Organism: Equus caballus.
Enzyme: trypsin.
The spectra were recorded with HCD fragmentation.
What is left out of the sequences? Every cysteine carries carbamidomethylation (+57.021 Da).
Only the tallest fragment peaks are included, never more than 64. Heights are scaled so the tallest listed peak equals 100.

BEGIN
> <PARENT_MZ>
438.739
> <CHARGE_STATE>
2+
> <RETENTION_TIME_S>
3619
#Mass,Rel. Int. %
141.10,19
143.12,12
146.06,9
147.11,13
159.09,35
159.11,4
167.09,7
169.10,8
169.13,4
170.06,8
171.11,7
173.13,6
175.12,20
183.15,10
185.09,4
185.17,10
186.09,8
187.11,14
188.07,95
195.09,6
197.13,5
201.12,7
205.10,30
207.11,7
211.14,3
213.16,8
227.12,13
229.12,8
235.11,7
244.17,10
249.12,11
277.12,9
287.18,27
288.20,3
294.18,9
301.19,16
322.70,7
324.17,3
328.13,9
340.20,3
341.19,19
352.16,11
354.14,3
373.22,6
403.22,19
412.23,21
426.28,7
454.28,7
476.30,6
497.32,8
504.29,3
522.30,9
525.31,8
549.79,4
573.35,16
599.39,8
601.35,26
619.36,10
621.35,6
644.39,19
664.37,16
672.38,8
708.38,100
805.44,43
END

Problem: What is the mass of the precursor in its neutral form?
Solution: Subtract 1.00728 from the m/z and multiply the result by 2: 875.463 Da.

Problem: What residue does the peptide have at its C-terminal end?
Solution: Tryptophan, W.

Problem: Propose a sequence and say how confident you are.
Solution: APSRIFW
Certainty: 99%

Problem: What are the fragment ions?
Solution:
141.10	a2
159.09	imm. W
169.10	b2
205.10	y1
341.19	internal PSR
352.16	y2
403.22	y6²⁺
412.23	b4
454.28	internal PSRI
497.32	a5
504.29	internal SRIF
525.31	b5
601.35	internal PSRIF
621.35	y4
644.39	a6
672.38	b6
708.38	y5
805.44	y6

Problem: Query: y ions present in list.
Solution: y1, y2, y4, y5 and y6.